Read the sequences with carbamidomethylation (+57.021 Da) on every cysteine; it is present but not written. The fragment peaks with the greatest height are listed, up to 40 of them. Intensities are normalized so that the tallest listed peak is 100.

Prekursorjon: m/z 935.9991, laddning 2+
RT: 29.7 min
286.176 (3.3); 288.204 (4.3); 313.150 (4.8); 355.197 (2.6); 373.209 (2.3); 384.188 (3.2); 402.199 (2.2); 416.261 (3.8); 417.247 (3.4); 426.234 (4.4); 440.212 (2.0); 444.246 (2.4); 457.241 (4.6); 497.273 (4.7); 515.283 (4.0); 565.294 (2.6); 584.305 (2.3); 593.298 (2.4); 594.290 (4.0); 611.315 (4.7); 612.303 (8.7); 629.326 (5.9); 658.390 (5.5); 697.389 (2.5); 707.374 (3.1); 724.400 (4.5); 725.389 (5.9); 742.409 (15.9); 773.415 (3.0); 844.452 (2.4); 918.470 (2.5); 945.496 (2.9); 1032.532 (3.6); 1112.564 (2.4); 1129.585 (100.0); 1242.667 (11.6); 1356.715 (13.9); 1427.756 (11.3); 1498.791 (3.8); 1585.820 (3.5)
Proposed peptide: TALSAANLPSTADLEQLR (prob. 99%)
Mods: none | Chemical formula: C79H135N23O29 | Monoisotopic mass: 1869.9796 Da | Error: +2.2 ppm | Explained intensity: 87% | Backbone bonds with an ion: 13 of 17 | Organism: Myxococcus xanthus | Neutral mass: 1869.984 Da | Order not shown by the fragments: T1-L3, L14-E15, L17-R18
Labelled peaks: b3+ at 286.176, y2+ at 288.204, b4-H2O+ at 355.197, b4+ at 373.209, y3+ at 416.261, b5-H2O+ at 426.234, b5+ at 444.246, b6-H2O+ at 497.273, b6+ at 515.283, y10++ at 565.294, b7-H2O+ at 611.315, b7-NH3+ at 612.303, b7+ at 629.326, y5+ at 658.390, b8-H2O+ at 724.400, b8-NH3+ at 725.389, b8+ at 742.409, y6+ at 773.415, y7+ at 844.452, y8+ at 945.496, y9+ at 1032.532, y10-NH3+ at 1112.564, y10+ at 1129.585, y11+ at 1242.667, y12+ at 1356.715, y13+ at 1427.756, y14+ at 1498.791, y15+ at 1585.820

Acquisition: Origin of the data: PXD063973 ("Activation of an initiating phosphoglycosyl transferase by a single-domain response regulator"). This sample is of Myxococcus xanthus DK 1622 origin. Sample conditions: strain: DK1622 background; material: cells. Peptides were generated by digestion with trypsin. Acquisition: HCD on Orbitrap Exploris 480.